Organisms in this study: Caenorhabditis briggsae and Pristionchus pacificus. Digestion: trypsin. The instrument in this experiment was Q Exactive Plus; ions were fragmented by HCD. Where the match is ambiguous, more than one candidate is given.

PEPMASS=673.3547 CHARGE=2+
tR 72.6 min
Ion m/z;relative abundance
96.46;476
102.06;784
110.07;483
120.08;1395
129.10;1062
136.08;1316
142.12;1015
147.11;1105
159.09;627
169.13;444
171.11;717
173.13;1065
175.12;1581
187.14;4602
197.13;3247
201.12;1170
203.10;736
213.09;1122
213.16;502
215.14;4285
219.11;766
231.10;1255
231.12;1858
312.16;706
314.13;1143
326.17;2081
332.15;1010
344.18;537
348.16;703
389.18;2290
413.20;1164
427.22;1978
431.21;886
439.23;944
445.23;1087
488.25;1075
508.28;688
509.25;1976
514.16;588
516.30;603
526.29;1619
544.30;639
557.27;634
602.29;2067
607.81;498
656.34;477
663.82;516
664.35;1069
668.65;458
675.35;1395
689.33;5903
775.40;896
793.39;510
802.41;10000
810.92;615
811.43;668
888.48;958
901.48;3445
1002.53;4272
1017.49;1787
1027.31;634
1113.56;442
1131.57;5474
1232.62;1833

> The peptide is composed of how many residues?
11 residues.

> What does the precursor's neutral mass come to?
A neutral mass of 1344.695 Da follows from (m/z − 1.00728) × 2.

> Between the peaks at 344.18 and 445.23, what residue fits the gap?
The observed gap, 101.05, agrees with the residue mass of threonine (T), 101.05.

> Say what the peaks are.
175.12 -> y(1) +R | 439.23 -> y(3) +TY | 602.29 -> y(4) +Y | 689.33 -> y(5) +S | 802.41 -> y(6) +L | 901.48 -> y(7) +V | 1002.53 -> y(8) +T | 1131.57 -> y(9) +E | 1232.62 -> y(10) +T | 215.14 -> b(2) +IT | 344.18 -> b(3) +E | 445.23 -> b(4) +T | 544.30 -> b(5) +V | 1113.56 -> y(9)-H2O | 607.81 -> y(10)-H2O^2+ | 197.13 -> b(2)-H2O | 326.17 -> b(3)-H2O | 427.22 -> b(4)-H2O | 526.29 -> b(5)-H2O | 187.14 -> a(2) | 516.30 -> a(5) | 664.35 -> precursor-H2O^2+ | 173.13 -> TV-CO internal | 201.12 -> TV internal | 203.10 -> TE-CO internal | 213.09 -> TE-H2O internal | 213.16 -> VL internal | 231.10 -> TE internal | 314.13 -> TET-H2O internal | 332.15 -> TET internal | 431.21 -> TETV internal | 102.06 -> imm(E) | 136.08 -> imm(Y)

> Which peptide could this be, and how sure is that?
ITETVLSYTYR
Reliability: near certain
Other possibilities: none in contention

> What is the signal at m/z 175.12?
The peak at m/z 175.12 is assigned to y(1), which represents the last residue (R), charge 1+.

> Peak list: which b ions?
b2, b3, b4 and b5.